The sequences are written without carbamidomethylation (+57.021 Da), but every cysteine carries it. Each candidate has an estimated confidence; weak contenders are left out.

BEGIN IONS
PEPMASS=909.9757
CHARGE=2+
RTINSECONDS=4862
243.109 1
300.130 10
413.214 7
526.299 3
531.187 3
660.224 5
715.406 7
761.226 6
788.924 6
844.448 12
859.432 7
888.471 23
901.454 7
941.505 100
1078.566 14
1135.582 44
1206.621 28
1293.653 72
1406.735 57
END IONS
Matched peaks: 715.41 (y6), 844.45 (y7), 941.51 (y8), 1078.57 (y9), 1135.58 (y10), 1206.62 (y11), 1293.65 (y12), 1406.74 (y13), 788.92 (y15^2), 243.11 (b2), 300.13 (b3), 413.21 (b4), 526.30 (b5), 901.45 (p-NH3^2)
Peptide: (carb)-AQGLLSAGHPEGEQIIR
ID confidence: 0.80
Neutral mass: 1817.937 Da

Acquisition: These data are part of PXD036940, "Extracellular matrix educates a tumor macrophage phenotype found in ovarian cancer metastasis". Sample: Homo sapiens. The sample: clinical group: ovarian cancer metastasis; extract: ECM enrichment, urea solubilization, trypsin digest. The peptides result from digestion with trypsin. MS instrument: Q Exactive.